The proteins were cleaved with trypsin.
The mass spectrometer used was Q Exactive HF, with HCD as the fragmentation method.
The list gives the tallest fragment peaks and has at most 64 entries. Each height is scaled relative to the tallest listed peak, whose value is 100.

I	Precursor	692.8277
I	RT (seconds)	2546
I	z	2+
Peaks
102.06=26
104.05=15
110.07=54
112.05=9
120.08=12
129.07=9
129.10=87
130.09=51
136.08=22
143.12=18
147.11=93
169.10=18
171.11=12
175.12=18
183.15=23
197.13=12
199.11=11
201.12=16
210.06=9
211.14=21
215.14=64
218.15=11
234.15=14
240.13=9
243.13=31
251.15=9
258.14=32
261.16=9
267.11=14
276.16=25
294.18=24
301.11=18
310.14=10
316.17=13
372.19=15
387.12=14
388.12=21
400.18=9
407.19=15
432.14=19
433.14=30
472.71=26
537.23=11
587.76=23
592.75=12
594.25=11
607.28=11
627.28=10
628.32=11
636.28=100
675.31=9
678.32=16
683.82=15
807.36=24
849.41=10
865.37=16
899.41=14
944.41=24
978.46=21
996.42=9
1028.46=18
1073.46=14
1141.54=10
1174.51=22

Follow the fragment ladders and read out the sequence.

Precursor neutral mass is 1383.641 Da (m/z 692.8277, charge state 2+).

y ions, from the C-terminus, starting at water plus a proton (19.018):
y1 147.11: +128.09 = K
y2 276.16: +129.05 = E
y3 407.19: +131.03 = M
y5 607.28: +200.09 = perhaps A + E (order unknown)
y6 678.32: +71.04 = A
y7 807.36: +129.04 = E
y8 944.41: +137.05 = H
y9 1073.46: +129.05 = E
y10 1174.51: +101.05 = T
MH+ - last y ion: 210.14 = perhaps L/I + P (order unknown)

b ions: N-terminus first, starting mass one proton (1.007):
b2 211.14: +210.13 = perhaps L/I + P (order unknown)
b? 849.41: +638.27 = an unresolved gap
b? 978.46: +129.05 = E
Subtracting water and the last b ion from MH+: 388.18 = an unresolved gap

b 849.41 plus y 607.28 differs from the neutral mass plus two protons by 71.03 = A

These steps get as far as <210.13>TEHEAAEMEK, leaving the gaps open.

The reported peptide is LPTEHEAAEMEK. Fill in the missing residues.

Gap 210.13 -> LP (210.137)
The peptide's calculated mass is 1383.634 Da.

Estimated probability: 99%
Labelled peaks: 147.11 [y1], 276.16 [y2], 407.19 [y3], 607.28 [y5], 678.32 [y6], 807.36 [y7], 944.41 [y8], 472.71 [y8++], 1073.46 [y9], 537.23 [y9++], 1174.51 [y10], 587.76 [y10++], 636.28 [y11++], 211.14 [b2], 849.41 [b8], 978.46 [b9], 129.10 [y1-H2O], 130.09 [y1-NH3], 258.14 [y2-H2O], 627.28 [y11-H2O++], 294.18 [b3-H2O], 183.15 [a2], 683.82 [parent-H2O++], 171.11 [internal PT-CO], 199.11 [internal PT], 267.11 [internal EH], 594.25 [internal PTEHE], 102.06 [E immonium], 104.05 [M immonium], 110.07 [H immonium]